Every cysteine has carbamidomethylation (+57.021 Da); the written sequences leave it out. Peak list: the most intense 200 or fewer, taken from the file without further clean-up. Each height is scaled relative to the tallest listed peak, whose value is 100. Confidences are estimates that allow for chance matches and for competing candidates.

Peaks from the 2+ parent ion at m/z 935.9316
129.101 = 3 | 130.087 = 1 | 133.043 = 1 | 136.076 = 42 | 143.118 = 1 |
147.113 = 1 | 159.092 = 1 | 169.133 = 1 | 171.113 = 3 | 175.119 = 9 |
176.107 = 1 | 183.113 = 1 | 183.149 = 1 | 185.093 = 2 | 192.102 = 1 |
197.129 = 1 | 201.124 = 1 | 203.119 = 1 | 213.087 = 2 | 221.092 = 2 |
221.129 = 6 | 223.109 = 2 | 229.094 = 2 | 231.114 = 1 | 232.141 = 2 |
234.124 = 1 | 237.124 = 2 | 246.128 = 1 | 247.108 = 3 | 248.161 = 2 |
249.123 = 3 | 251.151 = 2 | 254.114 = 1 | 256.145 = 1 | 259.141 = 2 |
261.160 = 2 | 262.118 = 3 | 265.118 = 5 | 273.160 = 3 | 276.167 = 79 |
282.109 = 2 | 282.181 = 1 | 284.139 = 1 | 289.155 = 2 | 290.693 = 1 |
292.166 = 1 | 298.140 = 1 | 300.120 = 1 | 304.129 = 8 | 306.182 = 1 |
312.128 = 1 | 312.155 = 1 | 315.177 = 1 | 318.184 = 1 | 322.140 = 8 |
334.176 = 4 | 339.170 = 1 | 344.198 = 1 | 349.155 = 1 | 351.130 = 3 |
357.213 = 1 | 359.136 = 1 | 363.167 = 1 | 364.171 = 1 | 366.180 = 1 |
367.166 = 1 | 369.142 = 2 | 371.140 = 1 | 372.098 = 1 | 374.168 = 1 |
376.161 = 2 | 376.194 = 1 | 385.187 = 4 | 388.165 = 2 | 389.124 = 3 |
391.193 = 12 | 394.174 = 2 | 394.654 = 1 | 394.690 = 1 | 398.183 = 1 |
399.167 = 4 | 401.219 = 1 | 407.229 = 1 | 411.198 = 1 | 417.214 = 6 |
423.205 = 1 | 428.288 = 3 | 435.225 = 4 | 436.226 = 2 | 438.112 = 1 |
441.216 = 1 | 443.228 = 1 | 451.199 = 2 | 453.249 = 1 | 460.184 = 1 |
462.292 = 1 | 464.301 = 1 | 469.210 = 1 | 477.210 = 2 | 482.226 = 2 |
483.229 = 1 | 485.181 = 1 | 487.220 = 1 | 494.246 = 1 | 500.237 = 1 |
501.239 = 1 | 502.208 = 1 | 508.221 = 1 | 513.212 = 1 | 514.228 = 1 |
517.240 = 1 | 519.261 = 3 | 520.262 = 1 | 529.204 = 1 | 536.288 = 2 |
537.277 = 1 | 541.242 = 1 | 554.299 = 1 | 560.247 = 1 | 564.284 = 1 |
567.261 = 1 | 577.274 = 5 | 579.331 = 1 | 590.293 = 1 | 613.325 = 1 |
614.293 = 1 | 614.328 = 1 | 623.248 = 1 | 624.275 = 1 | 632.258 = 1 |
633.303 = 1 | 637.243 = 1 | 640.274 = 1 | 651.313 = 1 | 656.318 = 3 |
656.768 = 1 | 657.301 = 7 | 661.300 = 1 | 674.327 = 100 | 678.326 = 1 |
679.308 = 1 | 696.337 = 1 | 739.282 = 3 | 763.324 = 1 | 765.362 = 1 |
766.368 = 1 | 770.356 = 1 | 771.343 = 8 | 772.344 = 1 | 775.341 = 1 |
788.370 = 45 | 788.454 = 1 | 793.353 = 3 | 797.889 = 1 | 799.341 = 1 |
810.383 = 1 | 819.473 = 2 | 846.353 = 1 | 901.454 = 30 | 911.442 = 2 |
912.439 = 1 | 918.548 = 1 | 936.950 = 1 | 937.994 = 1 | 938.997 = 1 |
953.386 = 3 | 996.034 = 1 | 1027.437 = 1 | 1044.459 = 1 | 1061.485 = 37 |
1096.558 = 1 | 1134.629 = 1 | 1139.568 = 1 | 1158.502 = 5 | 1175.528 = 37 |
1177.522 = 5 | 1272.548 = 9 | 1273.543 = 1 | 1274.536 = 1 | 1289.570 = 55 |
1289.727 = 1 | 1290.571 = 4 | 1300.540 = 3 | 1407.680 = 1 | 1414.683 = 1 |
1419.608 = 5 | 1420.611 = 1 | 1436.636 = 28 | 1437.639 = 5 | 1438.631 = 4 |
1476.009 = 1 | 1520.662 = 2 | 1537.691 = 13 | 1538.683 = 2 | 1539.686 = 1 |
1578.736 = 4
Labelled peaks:
175.12: y1
276.17: y2
391.19: y3
577.27: y4
674.33: y5
788.37: y6
901.45: y7
1061.49: y8
1175.53: y9
1289.57: y10
1436.64: y11
1537.69: y12
171.11: b2
334.18: b3
435.23: b4
696.34: b6
810.38: b7
259.14: y2-17
374.17: y3-17
560.25: y4-17
656.32: y5-18
657.30: y5-17
770.36: y6-18
771.34: y6-17
1044.46: y8-17
1158.50: y9-17
1272.55: y10-17
1419.61: y11-17
1520.66: y12-17
417.21: b4-18
564.28: b5-18
678.33: b6-18
679.31: b6-17
793.35: b7-17
953.39: b8-17
143.12: a2
306.18: a3
407.23: a4
221.09: internal GY
221.13: internal TF-28
229.09: internal NN
231.11: internal TF-18
234.12: internal FN-28
237.12: internal YT-28
247.11: internal YT-18
249.12: internal TF
256.15: internal PW-28
262.12: internal FN
265.12: internal YT
284.14: internal PW
304.13: internal GYT-18
322.14: internal GYT
363.17: internal TFN
376.16: internal FNN
388.17: internal NCL
389.12: internal NNC
398.18: internal NPW
399.17: internal PWD
469.21: internal GYTF
477.21: internal TFNN
502.21: internal NNCL
513.21: internal NPWD
133.04: immonium C(cam)
136.08: immonium Y
159.09: immonium W
364.17: internal TFN M+1
436.23: b4 M+1
772.34: y6-17 M+1
1273.54: y10-17 M+1
1274.54: y10-17 M+2
1290.57: y10 M+1
1420.61: y11-17 M+1
1437.64: y11 M+1
1438.63: y11 M+2
1538.68: y12 M+1
1539.69: y12 M+2
Candidates:
1) LGYTFNNCLNPWDTR (confident)
Mods: only the fixed ones
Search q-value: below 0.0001
Precursor neutral mass: 1869.849 Da
Residues the ladder does not order: L1-G2

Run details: The biological source of the sample is Schistosoma mansoni. Conditions of this sample: material: esophageal fragment; time: adult, 45 days after mouse infection. Digest: trypsin.